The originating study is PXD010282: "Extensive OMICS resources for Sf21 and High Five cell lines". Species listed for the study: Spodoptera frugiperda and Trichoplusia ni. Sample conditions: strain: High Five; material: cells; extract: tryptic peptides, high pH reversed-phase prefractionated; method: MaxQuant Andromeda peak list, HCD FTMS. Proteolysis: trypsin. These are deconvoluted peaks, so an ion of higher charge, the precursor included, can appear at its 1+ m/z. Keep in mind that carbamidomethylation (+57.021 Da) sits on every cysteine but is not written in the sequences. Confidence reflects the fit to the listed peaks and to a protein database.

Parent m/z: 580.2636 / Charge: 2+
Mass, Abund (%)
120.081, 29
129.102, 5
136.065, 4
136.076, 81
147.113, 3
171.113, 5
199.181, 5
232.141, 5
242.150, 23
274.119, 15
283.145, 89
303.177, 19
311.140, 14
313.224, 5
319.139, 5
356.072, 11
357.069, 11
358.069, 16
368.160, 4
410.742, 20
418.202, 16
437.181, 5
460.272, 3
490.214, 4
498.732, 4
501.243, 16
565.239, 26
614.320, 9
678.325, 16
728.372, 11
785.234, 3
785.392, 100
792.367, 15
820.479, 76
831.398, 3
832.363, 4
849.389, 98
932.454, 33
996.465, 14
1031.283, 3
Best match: YFGNLM(+15.99)DAGR (99%)
Chemical formula: C50H74N14O16S | Calculated monoisotopic mass: 1158.5128 Da | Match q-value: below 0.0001
Peak labels:
232.141,y2 +GR
303.177,y3 +A
418.202,y4 +D
565.239,y5 +M(+15.99)
678.325,y6 +L
792.367,y7 +N
849.389,y8 +G
996.465,y9 +F
498.732,y9^2
311.140,b2 +YF
368.160,b3 +G
501.243,y5-CH4SO
274.119,y5-H2O^2
728.372,y7-CH4SO
785.392,y8-CH4SO
832.363,y8-NH3
932.454,y9-CH4SO
490.214,y9-NH3^2
283.145,a2
319.139,int(FGN)
120.081,imm F
136.076,imm Y